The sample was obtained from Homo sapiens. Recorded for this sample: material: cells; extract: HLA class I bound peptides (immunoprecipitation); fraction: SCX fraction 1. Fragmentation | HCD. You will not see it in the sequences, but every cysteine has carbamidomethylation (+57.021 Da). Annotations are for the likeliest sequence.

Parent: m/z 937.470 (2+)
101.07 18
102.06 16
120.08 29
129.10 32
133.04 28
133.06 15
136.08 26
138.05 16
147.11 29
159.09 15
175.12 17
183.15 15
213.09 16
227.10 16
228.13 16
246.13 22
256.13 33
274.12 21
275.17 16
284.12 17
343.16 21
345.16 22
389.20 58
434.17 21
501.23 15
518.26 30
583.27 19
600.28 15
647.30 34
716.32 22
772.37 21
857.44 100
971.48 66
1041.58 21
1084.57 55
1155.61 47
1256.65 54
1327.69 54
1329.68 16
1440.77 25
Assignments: [(147.11, "y1"), (275.17, "y2"), (518.26, "y4"), (647.30, "y5"), (857.44, "y7"), (971.48, "y8"), (1084.57, "y9"), (1155.61, "y10"), (1256.65, "y11"), (1327.69, "y12"), (1440.77, "y13"), (434.17, "b4"), (129.10, "y1-H2O"), (501.23, "y4-NH3"), (256.13, "b3-H2O"), (600.28, "b6-H2O"), (772.37, "b8-H2O"), (228.13, "internal LN"), (345.16, "internal CLA"), (101.07, "imm Q"), (102.06, "imm E"), (133.04, "imm C(cam)")]
ID: SSVCLATALNPIEQDQK
Confidence in the match: confident, 99%
Runners-up: n/a
Chemical formula: C78H132N22O29S | Source protein: Serine/threonine-protein kinase SMG1 (SMG1, Q96Q15) | Position in protein: 1296-1312 | Species: Homo sapiens | Measured neutral mass: 1872.925 Da